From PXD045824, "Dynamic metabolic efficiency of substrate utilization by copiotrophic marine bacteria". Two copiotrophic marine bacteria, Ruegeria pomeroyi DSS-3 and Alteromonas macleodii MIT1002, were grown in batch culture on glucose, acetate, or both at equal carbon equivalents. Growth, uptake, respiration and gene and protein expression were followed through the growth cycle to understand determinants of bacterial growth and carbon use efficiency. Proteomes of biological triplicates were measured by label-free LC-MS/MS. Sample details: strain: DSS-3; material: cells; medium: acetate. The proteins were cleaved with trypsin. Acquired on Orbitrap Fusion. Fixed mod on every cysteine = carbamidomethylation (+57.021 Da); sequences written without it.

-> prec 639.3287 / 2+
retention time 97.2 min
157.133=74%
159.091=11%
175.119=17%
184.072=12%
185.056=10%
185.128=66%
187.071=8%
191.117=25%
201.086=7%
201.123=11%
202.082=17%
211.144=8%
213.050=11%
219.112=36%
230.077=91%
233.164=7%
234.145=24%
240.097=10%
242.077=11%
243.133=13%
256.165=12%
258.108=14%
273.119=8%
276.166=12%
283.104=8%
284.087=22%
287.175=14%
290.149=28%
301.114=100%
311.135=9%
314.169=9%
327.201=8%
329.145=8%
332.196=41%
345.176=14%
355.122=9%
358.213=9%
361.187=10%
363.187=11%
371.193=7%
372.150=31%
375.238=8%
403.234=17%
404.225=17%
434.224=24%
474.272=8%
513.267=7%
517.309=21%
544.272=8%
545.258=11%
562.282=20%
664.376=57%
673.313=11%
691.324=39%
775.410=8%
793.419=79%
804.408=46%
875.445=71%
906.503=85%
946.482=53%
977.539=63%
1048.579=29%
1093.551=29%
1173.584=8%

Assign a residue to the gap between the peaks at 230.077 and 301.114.
The gap amounts to 71.037; the matching residue is alanine (A) at residue mass 71.037.

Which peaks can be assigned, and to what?
mz,ion
175.12,y1
276.17,y2
404.23,y3
517.31,y4
664.38,y5
793.42,y6
906.50,y7
977.54,y8
1048.58,y9
230.08,b2
301.11,b3
372.15,b4
775.41,y6-H2O
213.05,b2-NH3
283.10,b3-H2O
284.09,b3-NH3
355.12,b4-NH3
202.08,a2
273.12,a3
157.13,int. AL-CO
185.13,int. AL
187.07,int. DA
243.13,int. LE
256.17,int. AAL
258.11,int. DAA
314.17,int. ALE
371.19,int. DAAL

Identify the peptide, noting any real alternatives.
NDAALEFLQTR (high, 99%)

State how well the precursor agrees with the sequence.
Expected m/z 639.3279; deviation +1.3 ppm.

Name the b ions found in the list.
b2, b3 and b4.

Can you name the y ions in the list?
y1, y2, y3, y4, y5, y6, y7, y8 and y9.

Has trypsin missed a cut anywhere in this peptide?
Missed sites: 0.